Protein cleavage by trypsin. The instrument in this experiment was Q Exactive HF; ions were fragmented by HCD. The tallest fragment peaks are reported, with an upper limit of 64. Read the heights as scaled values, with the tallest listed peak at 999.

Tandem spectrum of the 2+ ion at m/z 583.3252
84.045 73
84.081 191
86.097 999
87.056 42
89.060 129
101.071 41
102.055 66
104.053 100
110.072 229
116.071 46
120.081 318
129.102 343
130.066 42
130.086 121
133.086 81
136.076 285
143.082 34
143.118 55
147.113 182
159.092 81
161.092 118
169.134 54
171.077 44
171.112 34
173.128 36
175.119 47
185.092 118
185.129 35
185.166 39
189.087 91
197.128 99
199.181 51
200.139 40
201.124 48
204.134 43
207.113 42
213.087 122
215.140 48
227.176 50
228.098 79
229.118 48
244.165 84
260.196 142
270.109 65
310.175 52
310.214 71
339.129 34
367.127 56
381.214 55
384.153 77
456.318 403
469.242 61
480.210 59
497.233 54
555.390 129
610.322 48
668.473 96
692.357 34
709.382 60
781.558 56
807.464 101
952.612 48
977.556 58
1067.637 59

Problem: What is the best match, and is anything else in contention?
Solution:
  TSGIDVVLAYK [99%]

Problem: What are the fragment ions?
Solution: [(86.097, "Imm-L/I"), (129.102, "y1-H2O"), (136.076, "Imm-Y"), (84.081, "Imm-K-NH3"), (147.113, "y1"), (130.086, "y1-NH3"), (161.092, "a2"), (807.464, "y7"), (189.087, "b2"), (228.098, "b3-H2O"), (977.556, "y9"), (381.214, "y3"), (310.175, "y2"), (171.077, "b2-H2O")]

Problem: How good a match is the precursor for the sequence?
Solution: The calculated m/z comes out at 583.3268, for an error of -2.7 ppm.

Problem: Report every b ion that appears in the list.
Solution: b2.

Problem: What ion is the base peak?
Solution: m/z 86.097 = Imm-L/I; the immonium ion of leucine or isoleucine.

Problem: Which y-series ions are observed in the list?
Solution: y1, y2, y3, y7 and y9.